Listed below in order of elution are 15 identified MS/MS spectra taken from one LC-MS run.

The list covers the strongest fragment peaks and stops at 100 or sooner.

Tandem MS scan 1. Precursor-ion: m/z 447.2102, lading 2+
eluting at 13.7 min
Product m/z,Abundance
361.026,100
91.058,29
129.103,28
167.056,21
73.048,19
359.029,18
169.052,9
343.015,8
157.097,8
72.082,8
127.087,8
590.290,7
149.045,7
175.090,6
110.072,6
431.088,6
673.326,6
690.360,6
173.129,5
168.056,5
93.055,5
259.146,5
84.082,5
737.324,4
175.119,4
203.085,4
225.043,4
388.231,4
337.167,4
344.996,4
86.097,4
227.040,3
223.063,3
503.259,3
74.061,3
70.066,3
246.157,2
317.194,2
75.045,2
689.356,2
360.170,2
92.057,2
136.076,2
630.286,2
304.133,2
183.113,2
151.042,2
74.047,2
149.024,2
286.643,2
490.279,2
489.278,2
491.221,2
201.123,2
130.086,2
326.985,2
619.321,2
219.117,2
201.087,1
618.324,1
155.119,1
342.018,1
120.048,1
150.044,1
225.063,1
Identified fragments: 175.119 = y(1) +R; 246.157 = y(2) +A; 317.194 = y(3) +A; 388.231 = y(4) +A; 503.259 = y(5) +D; 590.290 = y(6) +S; 737.324 = y(7) +M(ox); 157.097 = b(2) +GV; 304.133 = b(3) +M(ox); 286.643 = y(6)-H2O++; 673.326 = y(7)-CH4SO; 129.103 = a(2); 72.082 = imm V
Putative peptide: GVM(ox)SDAAAR
Chance of being right: 0.99

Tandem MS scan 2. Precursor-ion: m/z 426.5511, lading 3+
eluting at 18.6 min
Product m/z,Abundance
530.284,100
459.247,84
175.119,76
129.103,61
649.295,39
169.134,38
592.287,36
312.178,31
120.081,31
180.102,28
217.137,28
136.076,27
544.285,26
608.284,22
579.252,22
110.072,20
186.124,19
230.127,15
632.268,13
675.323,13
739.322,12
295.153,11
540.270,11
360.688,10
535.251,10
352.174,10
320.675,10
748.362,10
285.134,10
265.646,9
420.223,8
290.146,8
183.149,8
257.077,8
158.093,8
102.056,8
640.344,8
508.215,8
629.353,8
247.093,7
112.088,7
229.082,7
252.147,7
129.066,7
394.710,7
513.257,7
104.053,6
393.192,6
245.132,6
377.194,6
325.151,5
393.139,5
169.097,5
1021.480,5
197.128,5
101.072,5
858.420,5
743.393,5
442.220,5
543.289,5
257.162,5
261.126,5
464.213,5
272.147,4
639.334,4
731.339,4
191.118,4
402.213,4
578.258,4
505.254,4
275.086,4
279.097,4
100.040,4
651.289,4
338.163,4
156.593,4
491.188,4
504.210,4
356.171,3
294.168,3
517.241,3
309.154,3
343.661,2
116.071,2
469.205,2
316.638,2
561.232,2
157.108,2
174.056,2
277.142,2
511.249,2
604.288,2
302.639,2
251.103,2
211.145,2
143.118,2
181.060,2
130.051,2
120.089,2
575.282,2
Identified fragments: 175.119 = y(1) +R; 312.178 = y(2) +H; 156.593 = y(2)++; 459.247 = y(3) +F; 230.127 = y(3)++; 530.284 = y(4) +A; 265.646 = y(4)++; 629.353 = y(5) +V; 743.393 = y(6) +N; 858.420 = y(7) +D; 1021.480 = y(8) +Y; 511.249 = y(8)++; 129.066 = b(2) +AG; 257.162 = b(3) +K; 420.223 = b(4) +Y; 535.251 = b(5) +D; 649.295 = b(6) +N; 325.151 = b(6)++; 748.362 = b(7) +V; 157.108 = y(1)-H2O; 158.093 = y(1)-NH3; 294.168 = y(2)-H2O; 295.153 = y(2)-NH3; 442.220 = y(3)-NH3; 513.257 = y(4)-NH3; 402.213 = b(4)-H2O; 517.241 = b(5)-H2O; 632.268 = b(6)-NH3; 316.638 = b(6)-NH3++; 731.339 = b(7)-NH3; 101.072 = a(2); 186.124 = int. GK; 251.103 = int. YD-CO; 279.097 = int. YD; 285.134 = int. FH; 356.171 = int. AFH; 393.139 = int. YDN; 464.213 = int. GKYD; 110.072 = imm H; 112.088 = imm R-NH3; 120.081 = imm F; 136.076 = imm Y
Putative peptide: AGKYDNVAFHR
Chance of being right: 0.99

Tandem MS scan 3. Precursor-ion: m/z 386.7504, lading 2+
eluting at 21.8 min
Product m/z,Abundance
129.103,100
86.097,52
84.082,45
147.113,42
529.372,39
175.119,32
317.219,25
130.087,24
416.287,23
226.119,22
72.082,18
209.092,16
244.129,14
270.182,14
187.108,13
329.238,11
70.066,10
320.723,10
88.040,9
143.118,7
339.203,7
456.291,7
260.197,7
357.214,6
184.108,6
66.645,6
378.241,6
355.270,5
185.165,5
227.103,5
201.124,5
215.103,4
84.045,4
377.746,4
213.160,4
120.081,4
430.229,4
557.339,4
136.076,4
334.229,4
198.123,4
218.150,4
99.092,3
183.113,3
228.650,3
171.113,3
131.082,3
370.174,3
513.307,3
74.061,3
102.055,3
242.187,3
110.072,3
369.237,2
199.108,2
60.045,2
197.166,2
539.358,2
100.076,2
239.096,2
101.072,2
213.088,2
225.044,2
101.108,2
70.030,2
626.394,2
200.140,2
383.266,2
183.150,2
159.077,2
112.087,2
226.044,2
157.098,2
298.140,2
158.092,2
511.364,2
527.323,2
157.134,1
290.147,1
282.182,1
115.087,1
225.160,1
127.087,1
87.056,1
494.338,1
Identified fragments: 147.113 = y(1) +K; 260.197 = y(2) +L; 317.219 = y(3) +G; 416.287 = y(4) +V; 529.372 = y(5) +L; 329.238 = y(6)++ +K; 244.129 = b(2) +DK; 357.214 = b(3) +L; 513.307 = b(5) +VG; 626.394 = b(6) +L; 129.103 = y(1)-H2O; 130.087 = y(1)-NH3; 242.187 = y(2)-H2O; 320.723 = y(6)-NH3++; 226.119 = b(2)-H2O; 227.103 = b(2)-NH3; 339.203 = b(3)-H2O; 88.040 = a(1); 377.746 = precursor-H2O++; 378.241 = precursor-NH3++; 143.118 = int. GL-CO; 157.098 = int. VG; 171.113 = int. GL; 185.165 = int. LV-CO; 213.160 = int. LV; 270.182 = int. LVG; 383.266 = int. LVGL; 72.082 = imm V; 84.082 = imm K-NH3; 86.097 = imm L/I; 101.108 = imm K
Putative peptide: DKLVGLK
Chance of being right: 0.99

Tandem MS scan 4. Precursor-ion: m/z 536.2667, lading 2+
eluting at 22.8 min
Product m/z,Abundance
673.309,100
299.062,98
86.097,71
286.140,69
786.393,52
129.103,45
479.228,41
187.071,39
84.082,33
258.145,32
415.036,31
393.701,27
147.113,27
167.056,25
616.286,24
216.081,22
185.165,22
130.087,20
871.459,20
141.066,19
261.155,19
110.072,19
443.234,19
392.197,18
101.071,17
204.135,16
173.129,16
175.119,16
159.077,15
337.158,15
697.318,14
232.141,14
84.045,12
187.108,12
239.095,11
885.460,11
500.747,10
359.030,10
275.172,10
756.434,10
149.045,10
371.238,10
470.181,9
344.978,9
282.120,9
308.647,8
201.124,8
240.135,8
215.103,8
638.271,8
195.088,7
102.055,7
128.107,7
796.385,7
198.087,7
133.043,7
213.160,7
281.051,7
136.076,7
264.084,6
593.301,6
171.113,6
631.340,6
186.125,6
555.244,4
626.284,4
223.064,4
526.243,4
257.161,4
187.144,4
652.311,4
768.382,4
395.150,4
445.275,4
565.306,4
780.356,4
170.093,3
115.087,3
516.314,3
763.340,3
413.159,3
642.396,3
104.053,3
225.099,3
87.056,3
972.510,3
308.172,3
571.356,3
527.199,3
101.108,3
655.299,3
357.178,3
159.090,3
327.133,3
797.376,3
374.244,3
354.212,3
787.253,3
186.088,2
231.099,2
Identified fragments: 147.113 = y(1) +K; 204.135 = y(2) +G; 261.155 = y(3) +G; 392.197 = y(4) +M; 479.228 = y(5) +S; 616.286 = y(6) +H; 308.647 = y(6)++; 673.309 = y(7) +G; 337.158 = y(7)++; 786.393 = y(8) +L; 393.701 = y(8)++; 885.460 = y(9) +V; 443.234 = y(9)++; 500.747 = y(10)++ +D; 187.071 = b(2) +AD; 286.140 = b(3) +V; 593.301 = b(6) +LGH; 129.103 = y(1)-H2O; 130.087 = y(1)-NH3; 186.125 = y(2)-H2O; 187.108 = y(2)-NH3; 655.299 = y(7)-H2O; 768.382 = y(8)-H2O; 159.077 = a(2); 258.145 = a(3); 565.306 = a(6); 171.113 = int. LG; 185.165 = int. VL-CO; 195.088 = int. GH; 213.160 = int. VL; 215.103 = int. DV; 225.099 = int. HS; 282.120 = int. GHS; 308.172 = int. LGH; 413.159 = int. GHSM; 84.082 = imm K-NH3; 86.097 = imm L/I; 101.108 = imm K; 104.053 = imm M; 110.072 = imm H
Putative peptide: ADVLGHSMGGK
Chance of being right: 0.99

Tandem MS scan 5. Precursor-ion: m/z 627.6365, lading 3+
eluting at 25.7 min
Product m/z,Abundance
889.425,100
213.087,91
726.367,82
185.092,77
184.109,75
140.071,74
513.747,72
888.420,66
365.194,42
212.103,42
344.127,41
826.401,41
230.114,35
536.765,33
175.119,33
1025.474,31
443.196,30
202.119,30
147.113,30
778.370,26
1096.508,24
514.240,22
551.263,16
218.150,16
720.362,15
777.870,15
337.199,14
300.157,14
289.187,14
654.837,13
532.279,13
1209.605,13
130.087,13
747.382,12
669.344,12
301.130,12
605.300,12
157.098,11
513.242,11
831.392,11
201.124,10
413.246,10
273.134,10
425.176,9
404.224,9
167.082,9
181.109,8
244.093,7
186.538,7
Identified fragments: 147.113 = y(1) +K; 218.150 = y(2) +A; 289.187 = y(3) +A; 532.279 = y(5) +NE; 831.392 = y(8) +GQN; 888.420 = y(9) +G; 1025.474 = y(10) +H; 513.242 = y(10)++; 1096.508 = y(11) +A; 1209.605 = y(12) +I; 605.300 = y(12)++; 654.837 = y(13)++ +V; 720.362 = y(14)++ +M; 777.870 = y(15)++ +D; 826.401 = y(16)++ +P; 551.263 = y(16)+++; 230.114 = b(2) +QT; 130.087 = y(1)-NH3; 201.124 = y(2)-NH3; 212.103 = b(2)-H2O; 213.087 = b(2)-NH3; 202.119 = a(2); 344.127 = int. PDM; 443.196 = int. PDMV; 778.370 = y(15)++ isotope
Putative peptide: QTPDMVIAHGGQNNEAAK
Chance of being right: 0.99

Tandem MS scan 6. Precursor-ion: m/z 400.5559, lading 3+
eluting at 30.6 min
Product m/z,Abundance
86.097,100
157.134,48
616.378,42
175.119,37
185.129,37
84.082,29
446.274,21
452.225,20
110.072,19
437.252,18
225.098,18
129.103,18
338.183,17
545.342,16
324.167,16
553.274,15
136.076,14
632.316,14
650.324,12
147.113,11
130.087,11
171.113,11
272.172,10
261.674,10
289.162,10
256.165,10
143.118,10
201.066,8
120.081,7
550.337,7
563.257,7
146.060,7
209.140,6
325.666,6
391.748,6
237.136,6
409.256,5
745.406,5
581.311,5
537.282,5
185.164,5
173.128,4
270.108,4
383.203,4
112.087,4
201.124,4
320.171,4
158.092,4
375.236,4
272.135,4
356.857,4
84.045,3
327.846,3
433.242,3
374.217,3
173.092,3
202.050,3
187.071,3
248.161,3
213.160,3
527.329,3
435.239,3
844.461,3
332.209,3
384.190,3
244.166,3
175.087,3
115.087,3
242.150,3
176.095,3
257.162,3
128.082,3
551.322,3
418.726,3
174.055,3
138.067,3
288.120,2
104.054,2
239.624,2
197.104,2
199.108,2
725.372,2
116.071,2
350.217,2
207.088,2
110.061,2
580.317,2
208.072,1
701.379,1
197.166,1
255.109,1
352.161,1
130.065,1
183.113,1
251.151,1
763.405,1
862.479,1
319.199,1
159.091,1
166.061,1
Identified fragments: 175.119 = y(1) +R; 289.162 = y(2) +N; 452.225 = y(3) +Y; 553.274 = y(4) +T; 650.324 = y(5) +P; 325.666 = y(5)++; 763.405 = y(6) +L; 862.479 = y(7) +V; 201.124 = b(2) +IS; 338.183 = b(3) +H; 437.252 = b(4) +V; 550.337 = b(5) +L; 158.092 = y(1)-NH3; 272.135 = y(2)-NH3; 632.316 = y(5)-H2O; 745.406 = y(6)-H2O; 844.461 = y(7)-H2O; 183.113 = b(2)-H2O; 320.171 = b(3)-H2O; 173.128 = a(2); 409.256 = a(4); 324.167 = int. SHV; 350.217 = int. HVL; 86.097 = imm L/I; 110.072 = imm H; 112.087 = imm R-NH3; 136.076 = imm Y
Putative peptide: ISHVLPTYNR
Chance of being right: 0.99
Looks chimeric with: ALAVATVR (2+), giving 185.129 = b(2); 256.165 = b(3); 375.236 = y(3); 446.274 = y(4); 545.342 = y(5); 616.378 = y(6)

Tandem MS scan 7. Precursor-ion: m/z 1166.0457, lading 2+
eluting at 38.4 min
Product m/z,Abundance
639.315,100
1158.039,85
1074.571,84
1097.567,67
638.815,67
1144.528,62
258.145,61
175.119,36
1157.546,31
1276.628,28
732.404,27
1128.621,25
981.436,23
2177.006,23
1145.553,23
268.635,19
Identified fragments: 175.119 = y(1) +R; 732.404 = y(6); 1074.571 = y(9) +VNE; 1276.628 = y(11) +SD; 638.815 = y(11)++; 258.145 = b(3) +TGV; 1157.546 = precursor-NH3++; 639.315 = y(11)++ isotope
Putative peptide: TGVIYYENDSDVNESRVQSR
Chance of being right: 0.90

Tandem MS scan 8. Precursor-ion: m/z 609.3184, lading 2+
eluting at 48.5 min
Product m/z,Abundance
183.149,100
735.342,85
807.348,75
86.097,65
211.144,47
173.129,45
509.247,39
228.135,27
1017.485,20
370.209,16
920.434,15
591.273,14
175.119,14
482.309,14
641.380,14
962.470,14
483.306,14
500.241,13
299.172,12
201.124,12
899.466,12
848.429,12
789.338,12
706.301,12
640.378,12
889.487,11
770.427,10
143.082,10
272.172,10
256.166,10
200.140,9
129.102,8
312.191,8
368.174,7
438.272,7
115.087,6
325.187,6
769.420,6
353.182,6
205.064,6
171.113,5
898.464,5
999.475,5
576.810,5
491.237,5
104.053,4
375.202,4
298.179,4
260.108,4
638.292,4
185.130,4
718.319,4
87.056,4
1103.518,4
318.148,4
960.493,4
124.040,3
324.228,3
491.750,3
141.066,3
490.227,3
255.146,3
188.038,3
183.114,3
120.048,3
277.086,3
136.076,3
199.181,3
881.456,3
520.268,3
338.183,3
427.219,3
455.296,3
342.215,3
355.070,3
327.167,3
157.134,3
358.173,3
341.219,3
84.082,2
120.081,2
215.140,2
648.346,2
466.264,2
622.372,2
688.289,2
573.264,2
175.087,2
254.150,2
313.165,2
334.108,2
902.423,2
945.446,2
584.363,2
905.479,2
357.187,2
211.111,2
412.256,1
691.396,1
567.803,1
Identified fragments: 175.119 = y(1) +R; 338.183 = y(2) +Y; 509.247 = y(4) +GN; 638.292 = y(5) +E; 735.342 = y(6) +P; 368.174 = y(6)++; 848.429 = y(7) +L; 962.470 = y(8) +N; 143.082 = b(2) +AA; 256.166 = b(3) +L; 370.209 = b(4) +N; 491.237 = y(4)-H2O; 718.319 = y(6)-NH3; 945.446 = y(8)-NH3; 353.182 = b(4)-NH3; 466.264 = b(5)-NH3; 115.087 = a(2); 342.215 = a(4); 299.172 = int. ALN; 325.187 = int. NLP; 341.219 = int. LNL; 412.256 = int. ALNL; 438.272 = int. LNLP; 86.097 = imm L/I; 87.056 = imm N; 136.076 = imm Y
Putative peptide: AALNLPEGNYR
Chance of being right: 0.99

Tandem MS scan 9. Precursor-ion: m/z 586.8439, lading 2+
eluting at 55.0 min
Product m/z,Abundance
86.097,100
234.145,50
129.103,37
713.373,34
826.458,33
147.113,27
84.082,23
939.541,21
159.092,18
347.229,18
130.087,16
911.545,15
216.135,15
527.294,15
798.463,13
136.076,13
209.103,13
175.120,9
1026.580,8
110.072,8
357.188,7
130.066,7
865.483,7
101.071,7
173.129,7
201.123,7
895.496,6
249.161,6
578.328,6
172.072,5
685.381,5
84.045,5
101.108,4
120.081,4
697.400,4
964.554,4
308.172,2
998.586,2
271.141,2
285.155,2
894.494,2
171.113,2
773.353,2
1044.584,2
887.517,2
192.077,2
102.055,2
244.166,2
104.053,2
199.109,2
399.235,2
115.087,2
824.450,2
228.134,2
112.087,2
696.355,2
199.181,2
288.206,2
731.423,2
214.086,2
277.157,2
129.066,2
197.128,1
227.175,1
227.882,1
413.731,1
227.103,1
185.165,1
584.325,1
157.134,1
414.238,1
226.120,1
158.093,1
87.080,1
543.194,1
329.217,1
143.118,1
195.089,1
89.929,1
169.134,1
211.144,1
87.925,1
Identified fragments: 147.113 = y(1) +K; 234.145 = y(2) +S; 347.229 = y(3) +L; 399.235 = b(3) +RLE; 527.294 = b(4) +Q; 713.373 = b(5) +W; 357.188 = b(5)++; 826.458 = b(6) +I; 413.731 = b(6)++; 939.541 = b(7) +L; 1026.580 = b(8) +S; 129.103 = y(1)-H2O; 130.087 = y(1)-NH3; 216.135 = y(2)-H2O; 329.217 = y(3)-H2O; 685.381 = a(5); 798.463 = a(6); 911.545 = a(7); 578.328 = precursor-NH3++; 173.129 = int. LS-CO; 199.181 = int. IL-CO; 201.123 = int. LS; 227.175 = int. IL; 84.045 = imm E-H2O; 84.082 = imm K-NH3; 86.097 = imm L/I; 101.071 = imm Q; 101.108 = imm K; 102.055 = imm E; 112.087 = imm R-NH3; 159.092 = imm W
Putative peptide: RLEQWILSK
Chance of being right: 0.99

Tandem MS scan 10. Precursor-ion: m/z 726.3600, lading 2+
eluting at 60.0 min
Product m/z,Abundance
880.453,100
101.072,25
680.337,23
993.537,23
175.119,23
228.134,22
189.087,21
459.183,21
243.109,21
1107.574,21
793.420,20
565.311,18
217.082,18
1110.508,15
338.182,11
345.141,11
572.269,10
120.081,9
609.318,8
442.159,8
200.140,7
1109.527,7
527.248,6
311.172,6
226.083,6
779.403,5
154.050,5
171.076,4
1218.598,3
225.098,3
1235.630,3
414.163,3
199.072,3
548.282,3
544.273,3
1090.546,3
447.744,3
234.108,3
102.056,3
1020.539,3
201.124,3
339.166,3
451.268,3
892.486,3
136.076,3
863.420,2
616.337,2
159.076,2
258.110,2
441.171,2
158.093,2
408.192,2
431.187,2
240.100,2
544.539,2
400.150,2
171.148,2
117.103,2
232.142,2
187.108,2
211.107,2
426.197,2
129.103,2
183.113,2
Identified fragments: 175.119 = y(1) +R; 338.182 = y(2) +Y; 451.268 = y(3) +L; 565.311 = y(4) +N; 680.337 = y(5) +D; 793.420 = y(6) +I; 880.453 = y(7) +S; 993.537 = y(8) +I; 1107.574 = y(9) +N; 1235.630 = y(10) +Q; 217.082 = b(2) +SE; 345.141 = b(3) +Q; 459.183 = b(4) +N; 572.269 = b(5) +I; 158.093 = y(1)-NH3; 548.282 = y(4)-NH3; 863.420 = y(7)-NH3; 1090.546 = y(9)-NH3; 609.318 = y(10)-H2O++; 199.072 = b(2)-H2O; 441.171 = b(4)-H2O; 442.159 = b(4)-NH3; 189.087 = a(2); 431.187 = a(4); 544.273 = a(5); 183.113 = int. IS-H2O; 200.140 = int. NI-CO; 201.124 = int. IS; 228.134 = int. NI; 240.100 = int. EQ-H2O; 243.109 = int. QN; 258.110 = int. EQ; 101.072 = imm Q; 102.056 = imm E; 136.076 = imm Y
Putative peptide: SEQNISIDNLYR
Chance of being right: 0.99

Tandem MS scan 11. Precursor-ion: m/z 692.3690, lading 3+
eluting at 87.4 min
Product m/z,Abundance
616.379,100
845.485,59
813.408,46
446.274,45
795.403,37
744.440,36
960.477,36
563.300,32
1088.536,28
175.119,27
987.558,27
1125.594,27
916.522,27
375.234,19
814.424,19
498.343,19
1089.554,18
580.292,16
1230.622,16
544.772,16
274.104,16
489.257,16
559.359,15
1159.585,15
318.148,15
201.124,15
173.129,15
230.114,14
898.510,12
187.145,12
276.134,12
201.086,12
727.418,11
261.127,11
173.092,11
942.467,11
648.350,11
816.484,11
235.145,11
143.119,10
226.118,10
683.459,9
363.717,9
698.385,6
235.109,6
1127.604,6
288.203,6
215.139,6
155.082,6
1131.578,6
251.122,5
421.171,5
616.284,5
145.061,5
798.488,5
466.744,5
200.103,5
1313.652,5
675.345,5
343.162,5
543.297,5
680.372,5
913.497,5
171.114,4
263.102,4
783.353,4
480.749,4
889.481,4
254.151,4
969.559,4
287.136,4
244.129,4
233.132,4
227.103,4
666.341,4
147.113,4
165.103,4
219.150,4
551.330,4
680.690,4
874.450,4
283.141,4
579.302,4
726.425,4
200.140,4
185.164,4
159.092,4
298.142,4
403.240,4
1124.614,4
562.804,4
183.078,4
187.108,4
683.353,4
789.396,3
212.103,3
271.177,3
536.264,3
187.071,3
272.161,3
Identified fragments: 175.119 = y(1) +R; 288.203 = y(2) +L; 375.234 = y(3) +S; 446.274 = y(4) +A; 559.359 = y(5) +I; 616.379 = y(6) +G; 744.440 = y(7) +Q; 845.485 = y(8) +T; 916.522 = y(9) +A; 987.558 = y(10) +A; 201.086 = b(2) +EA; 698.385 = b(6); 813.408 = b(7) +D; 960.477 = b(8) +F; 480.749 = b(8)++; 1088.536 = b(9) +Q; 544.772 = b(9)++; 1159.585 = b(10) +A; 580.292 = b(10)++; 1230.622 = b(11) +A; 666.341 = b(12)++ +T; 271.177 = y(2)-NH3; 726.425 = y(7)-H2O; 727.418 = y(7)-NH3; 363.717 = y(7)-H2O++; 898.510 = y(9)-H2O; 969.559 = y(10)-H2O; 183.078 = b(2)-H2O; 551.330 = b(5)-H2O; 680.372 = b(6)-H2O; 795.403 = b(7)-H2O; 942.467 = b(8)-H2O; 536.264 = b(9)-NH3++; 1313.652 = b(12)-H2O; 173.092 = a(2); 272.161 = a(3); 1131.578 = a(10); 143.119 = int. AV-CO; 171.114 = int. AV; 173.129 = int. SL-CO; 200.103 = int. QA; 201.124 = int. SL; 212.103 = int. TQ-H2O; 226.118 = int. AAT-H2O; 230.114 = int. TQ; 235.109 = int. DF-CO; 244.129 = int. AAT; 263.102 = int. DF; 276.134 = int. FQ; 287.136 = int. TQG
Putative peptide: EAVRLEDFQAATQGIASLR
Chance of being right: 0.99

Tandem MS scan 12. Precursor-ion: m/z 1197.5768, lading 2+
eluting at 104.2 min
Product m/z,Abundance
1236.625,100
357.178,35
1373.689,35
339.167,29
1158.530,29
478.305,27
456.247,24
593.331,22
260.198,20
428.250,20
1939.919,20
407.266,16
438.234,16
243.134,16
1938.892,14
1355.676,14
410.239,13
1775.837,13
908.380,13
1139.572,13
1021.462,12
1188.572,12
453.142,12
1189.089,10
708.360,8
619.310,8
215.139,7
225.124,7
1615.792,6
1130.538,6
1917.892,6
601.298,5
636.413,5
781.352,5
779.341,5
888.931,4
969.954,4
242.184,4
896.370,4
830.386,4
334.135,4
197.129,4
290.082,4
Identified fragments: 260.198 = y(2) +LK; 407.266 = y(3) +F; 478.305 = y(4) +A; 593.331 = y(5) +D; 708.360 = y(6) +D; 1139.572 = y(10); 1236.625 = y(11) +P; 1373.689 = y(12) +H; 1775.837 = y(15) +C(cam)EI; 1938.892 = y(16) +Y; 969.954 = y(16)++; 243.134 = b(2) +EL; 357.178 = b(3) +N; 456.247 = b(4) +V; 619.310 = b(5) +Y; 779.341 = b(6) +C(cam); 908.380 = b(7) +E; 1021.462 = b(8) +I; 1158.530 = b(9) +H; 242.184 = y(2)-H2O; 1355.676 = y(12)-H2O; 225.124 = b(2)-H2O; 339.167 = b(3)-H2O; 438.234 = b(4)-H2O; 601.298 = b(5)-H2O; 215.139 = a(2); 428.250 = a(4); 1130.538 = a(9); 1188.572 = precursor-H2O++; 290.082 = int. C(cam)E; 453.142 = int. YC(cam)E
Putative peptide: ELNVYC(cam)EIHPFNAVDDAFLK
Chance of being right: 0.99

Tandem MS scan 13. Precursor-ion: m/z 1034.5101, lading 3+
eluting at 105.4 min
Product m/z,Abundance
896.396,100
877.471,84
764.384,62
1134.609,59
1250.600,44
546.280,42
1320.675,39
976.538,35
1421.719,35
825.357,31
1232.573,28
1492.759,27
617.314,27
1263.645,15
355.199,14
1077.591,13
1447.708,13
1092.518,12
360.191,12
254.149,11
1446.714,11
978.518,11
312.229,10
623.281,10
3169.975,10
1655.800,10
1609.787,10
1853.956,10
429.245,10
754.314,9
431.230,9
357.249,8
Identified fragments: 546.280 = y(4); 617.314 = y(5) +A; 764.384 = y(6) +F; 877.471 = y(7) +I; 976.538 = y(8) +V; 1077.591 = y(9) +T; 1134.609 = y(10) +G; 1263.645 = y(11) +E; 1320.675 = y(12) +G; 1421.719 = y(13) +T; 1492.759 = y(14) +A; 623.281 = b(6); 754.314 = b(7) +M; 825.357 = b(8) +A; 896.396 = b(9) +A; 1092.518 = b(11) +PV; 1250.600 = b(13) +GT; 1446.714 = b(15) +PV; 1609.787 = b(16) +Y; 1232.573 = b(13)-H2O; 254.149 = int. PVG; 355.199 = int. PVGT; 360.191 = int. PVY; 431.230 = int. PVYA; 1447.708 = b(15) isotope
Putative peptide: AHEGIDMAAPVGTPVYATGEGTVIFAGWQR
Chance of being right: 0.99

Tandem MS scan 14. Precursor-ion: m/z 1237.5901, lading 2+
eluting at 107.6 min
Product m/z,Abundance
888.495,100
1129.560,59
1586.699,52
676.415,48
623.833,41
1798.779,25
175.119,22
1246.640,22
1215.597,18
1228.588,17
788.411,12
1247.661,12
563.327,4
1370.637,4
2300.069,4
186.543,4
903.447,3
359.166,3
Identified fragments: 175.119 = y(1) +R; 563.327 = y(5); 676.415 = y(6) +I; 888.495 = y(8) +PD; 623.833 = y(11)++ +SRD; 788.411 = y(14)++ +TLD; 1129.560 = y(20)++; 1586.699 = b(14); 1798.779 = b(16) +PD; 2300.069 = b(21); 1228.588 = precursor-H2O++; 359.166 = int. DSR
Putative peptide: TDTGFFTETLDSRDPDIFGAIR
Chance of being right: 0.90

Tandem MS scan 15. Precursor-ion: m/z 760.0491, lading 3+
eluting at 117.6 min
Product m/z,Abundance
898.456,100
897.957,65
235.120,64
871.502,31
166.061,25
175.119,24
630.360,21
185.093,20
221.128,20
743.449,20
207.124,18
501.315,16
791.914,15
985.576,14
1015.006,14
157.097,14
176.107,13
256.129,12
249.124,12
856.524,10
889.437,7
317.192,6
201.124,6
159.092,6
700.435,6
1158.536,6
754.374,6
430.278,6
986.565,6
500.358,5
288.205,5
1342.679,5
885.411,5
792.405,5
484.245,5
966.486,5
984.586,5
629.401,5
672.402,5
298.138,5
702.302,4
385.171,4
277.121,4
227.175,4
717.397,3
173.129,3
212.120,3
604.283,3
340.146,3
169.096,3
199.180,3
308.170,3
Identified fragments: 175.119 = y(1) +R; 288.205 = y(2) +L; 500.358 = y(4) +LV; 629.401 = y(5) +E; 700.435 = y(6) +A; 871.502 = y(8) +GN; 984.586 = y(9) +L; 1342.679 = y(12) +END; 897.957 = y(16)++; 185.093 = b(2) +SP; 256.129 = b(3) +A; 385.171 = b(4) +E; 484.245 = b(5) +V; 889.437 = y(16)-NH3++; 157.097 = a(2); 754.374 = precursor-NH3+++; 298.138 = int. PAE; 340.146 = int. MAH; 898.456 = y(16)++ isotope
Putative peptide: SPAEVMAHLENDLGNAELVLR
Chance of being right: 0.90

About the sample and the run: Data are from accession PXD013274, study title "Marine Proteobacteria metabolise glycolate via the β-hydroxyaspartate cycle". The sample was taken from Paracoccus denitrificans PD1222. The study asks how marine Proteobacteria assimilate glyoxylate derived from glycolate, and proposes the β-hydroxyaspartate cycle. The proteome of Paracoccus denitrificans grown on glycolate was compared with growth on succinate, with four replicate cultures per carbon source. Conditions of this sample: strain: PD1222; material: cells; time: mid-exponential phase; extract: SDS lysate, tryptic peptides (SP3). Enzyme: trypsin. Run on Q Exactive.